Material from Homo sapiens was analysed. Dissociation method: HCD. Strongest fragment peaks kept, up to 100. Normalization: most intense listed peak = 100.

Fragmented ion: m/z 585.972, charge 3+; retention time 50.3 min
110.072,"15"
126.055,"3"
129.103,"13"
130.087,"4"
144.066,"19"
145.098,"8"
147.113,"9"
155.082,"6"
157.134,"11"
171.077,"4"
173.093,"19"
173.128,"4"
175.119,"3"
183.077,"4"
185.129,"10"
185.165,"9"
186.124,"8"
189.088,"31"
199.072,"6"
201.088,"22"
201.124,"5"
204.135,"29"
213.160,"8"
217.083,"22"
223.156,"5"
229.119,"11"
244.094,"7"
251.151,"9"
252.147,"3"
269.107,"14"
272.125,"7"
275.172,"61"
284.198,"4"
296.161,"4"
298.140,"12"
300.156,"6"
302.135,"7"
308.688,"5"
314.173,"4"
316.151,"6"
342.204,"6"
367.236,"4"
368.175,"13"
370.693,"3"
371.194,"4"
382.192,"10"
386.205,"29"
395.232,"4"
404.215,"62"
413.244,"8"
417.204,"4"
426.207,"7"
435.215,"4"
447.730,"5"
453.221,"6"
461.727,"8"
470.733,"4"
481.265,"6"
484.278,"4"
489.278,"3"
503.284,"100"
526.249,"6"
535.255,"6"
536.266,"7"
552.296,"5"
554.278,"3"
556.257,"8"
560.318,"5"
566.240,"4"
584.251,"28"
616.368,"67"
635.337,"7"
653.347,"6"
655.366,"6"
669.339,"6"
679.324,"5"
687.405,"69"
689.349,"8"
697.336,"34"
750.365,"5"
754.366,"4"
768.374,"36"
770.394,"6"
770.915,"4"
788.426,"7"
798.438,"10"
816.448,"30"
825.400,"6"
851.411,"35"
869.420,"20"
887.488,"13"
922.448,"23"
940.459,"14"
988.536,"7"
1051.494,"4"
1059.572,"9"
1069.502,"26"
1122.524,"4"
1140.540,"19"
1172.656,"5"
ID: DTVMHLATAEALVEAGK
Certainty: near certain
Theoretical neutral mass: 1754.8873 Da
Intensity explained: 89%
Protein's organism: Homo sapiens
Fragment matches:
147.113	y1
204.135	y2
275.172	y3
404.215	y4
503.284	y5
252.147	y5++
616.368	y6
308.688	y6++
687.405	y7
816.448	y8
887.488	y9
988.536	y10
1059.572	y11
1172.656	y12
655.366	y13++
217.083	b2
316.151	b3
584.251	b5
697.336	b6
768.374	b7
869.420	b8
435.215	b8++
940.459	b9
470.733	b9++
1069.502	b10
535.255	b10++
1140.540	b11
129.103	y1-H2O
130.087	y1-NH3
186.124	y2-H2O
386.205	y4-H2O
798.438	y8-H2O
199.072	b2-H2O
298.140	b3-H2O
566.240	b5-H2O
679.324	b6-H2O
750.365	b7-H2O
851.411	b8-H2O
426.207	b8-H2O++
922.448	b9-H2O
461.727	b9-H2O++
1051.494	b10-H2O
526.249	b10-H2O++
1122.524	b11-H2O
189.088	a2
556.257	a5
669.339	a6
145.098	int. AT-CO
155.082	int. AT-H2O
157.134	int. LA-CO
173.093	int. AT
173.128	int. TV-CO
183.077	int. AE-H2O
185.129	int. LA
185.165	int. LV-CO
201.088	int. AE
201.124	int. TV
213.160	int. LV
223.156	int. HL-CO
229.119	int. VE
251.151	int. HL
269.107	int. MH
272.125	int. AEA
284.198	int. ALV
296.161	int. EAL-H2O
300.156	int. VEA
302.135	int. TAE
314.173	int. EAL
342.204	int. LVE
368.175	int. VMH
382.192	int. MHL
413.244	int. EALV
110.072	imm. H